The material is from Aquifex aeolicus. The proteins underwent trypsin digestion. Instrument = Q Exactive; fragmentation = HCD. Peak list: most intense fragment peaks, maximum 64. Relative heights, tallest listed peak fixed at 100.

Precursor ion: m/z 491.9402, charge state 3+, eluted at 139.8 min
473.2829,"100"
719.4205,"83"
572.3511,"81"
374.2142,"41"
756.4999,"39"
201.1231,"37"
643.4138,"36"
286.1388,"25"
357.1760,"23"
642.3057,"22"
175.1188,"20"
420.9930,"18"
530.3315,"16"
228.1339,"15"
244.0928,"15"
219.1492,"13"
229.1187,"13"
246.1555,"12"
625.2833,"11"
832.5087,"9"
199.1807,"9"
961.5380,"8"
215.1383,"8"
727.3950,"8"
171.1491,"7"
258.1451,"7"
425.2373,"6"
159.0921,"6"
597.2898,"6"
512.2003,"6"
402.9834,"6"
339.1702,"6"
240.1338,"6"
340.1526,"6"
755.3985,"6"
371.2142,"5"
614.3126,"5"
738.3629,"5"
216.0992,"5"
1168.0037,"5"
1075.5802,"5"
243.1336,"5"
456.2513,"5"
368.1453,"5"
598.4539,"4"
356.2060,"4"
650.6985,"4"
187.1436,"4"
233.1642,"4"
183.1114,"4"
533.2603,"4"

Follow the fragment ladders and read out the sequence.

The neutral mass calculated from the precursor m/z 491.9402 and charge 3+ is 1472.799 Da.

y ladder from the C-terminus, baseline water + proton = 19.018:
y1 175.1188: +156.1010 = R
y2 246.1555: +71.0367 = A
y3 374.2142: +128.0587 = Q
y4 473.2829: +99.0687 = V
y5 572.3511: +99.0682 = V
y6 719.4205: +147.0694 = F
y7 832.5087: +113.0882 = L/I
y8 961.5380: +129.0293 = E
y9 1075.5802: +114.0422 = N
From the final y ion to the whole peptide (MH+): 398.23 = a gap, not read here

For the b series, read from the N-terminus and start from a proton (1.007):
b? 286.1388: +285.1315 = a gap that may be E + R, or V + W (this step gives no order)
b? 642.3057: +356.1669 = a gap, not read here
b? 755.3985: +113.0928 = L/I

From b 286.1388, y 1075.5802 and the neutral mass: 113.09 = L/I

That gives [285.1315 Da]LNELFVVQAR; these steps do not settle the rest. Mass does not tell L from I, so L stands for either.

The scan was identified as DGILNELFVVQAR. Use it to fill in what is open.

285.1315: DGI, 285.132 by calculation
The whole peptide comes to 1472.799 Da, against 1472.799 measured.

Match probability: 99%
What each peak is: 473.2829 y4; 719.4205 y6; 572.3511 y5; 374.2142 y3; 286.1388 b3; 357.1760 int LNE; 642.3057 b6; 175.1188 y1; 228.1339 int LN; 244.0928 int NE; 246.1555 y2; 625.2833 b6-NH3; 832.5087 y7; 961.5380 y8; 215.1383 int EL-CO; 727.3950 a7; 258.1451 a3; 755.3985 b7; 614.3126 a6; 738.3629 b7-NH3; 216.0992 int NE-CO; 1075.5802 y9; 243.1336 int EL; 456.2513 y4-NH3; 356.2060 y3-H2O